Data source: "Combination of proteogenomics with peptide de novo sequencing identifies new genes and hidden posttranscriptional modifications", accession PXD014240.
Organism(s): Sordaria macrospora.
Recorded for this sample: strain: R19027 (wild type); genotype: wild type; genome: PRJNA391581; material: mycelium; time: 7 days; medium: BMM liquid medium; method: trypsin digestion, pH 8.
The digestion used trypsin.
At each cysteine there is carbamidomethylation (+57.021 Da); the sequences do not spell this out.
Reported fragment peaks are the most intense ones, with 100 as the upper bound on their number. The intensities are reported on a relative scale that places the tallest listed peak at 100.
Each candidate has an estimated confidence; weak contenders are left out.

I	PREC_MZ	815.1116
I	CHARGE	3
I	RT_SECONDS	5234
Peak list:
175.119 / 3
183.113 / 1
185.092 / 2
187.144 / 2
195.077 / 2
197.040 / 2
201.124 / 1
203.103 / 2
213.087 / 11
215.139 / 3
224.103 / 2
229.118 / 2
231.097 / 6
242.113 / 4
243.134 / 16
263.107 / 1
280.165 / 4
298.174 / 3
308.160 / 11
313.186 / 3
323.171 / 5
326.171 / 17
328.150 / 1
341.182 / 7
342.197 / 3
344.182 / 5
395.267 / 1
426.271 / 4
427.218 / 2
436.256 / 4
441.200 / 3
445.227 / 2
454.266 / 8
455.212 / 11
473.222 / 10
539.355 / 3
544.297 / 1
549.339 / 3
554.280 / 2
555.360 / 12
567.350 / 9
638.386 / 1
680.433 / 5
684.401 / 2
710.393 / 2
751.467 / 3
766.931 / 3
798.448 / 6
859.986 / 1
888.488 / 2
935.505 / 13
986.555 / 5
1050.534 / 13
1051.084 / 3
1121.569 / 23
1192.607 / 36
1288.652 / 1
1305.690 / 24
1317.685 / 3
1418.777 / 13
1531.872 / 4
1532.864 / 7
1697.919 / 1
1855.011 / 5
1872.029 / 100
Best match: ETIEVPGSVLLLAADHNEPLGLR
Posterior probability: 0.99
Could also be: none found
PTMs: none; Formula: C108H179N29O35; Monoisotopic mass: 2442.3118 Da; Error: +0.5 ppm; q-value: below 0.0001; Precursor neutral mass: 2442.313 Da
Fragment annotation: {"y1": 175.12, "internal TI-CO": 187.14, "internal EV-CO": 201.12, "a2": 203.10, "b2-H2O": 213.09, "internal TI": 215.14, "internal PGS-H2O": 224.10, "internal EV": 229.12, "b2": 231.10, "internal PGS": 242.11, "internal IE": 243.13, "b3-H2O": 326.17, "internal VPGS": 341.18, "b3": 344.18, "a4": 445.23, "internal PGSVL": 454.27, "b4-H2O": 455.21, "b4": 473.22, "b5-H2O": 554.28, "y5": 555.36, "internal PGSVLL": 567.35, "y6": 684.40, "y7": 798.45, "y8": 935.51, "y9": 1050.53, "y10": 1121.57, "y11": 1192.61, "y12-NH3": 1288.65, "y12": 1305.69, "y13": 1418.78, "y14": 1531.87, "y18-NH3": 1855.01, "y18": 1872.03}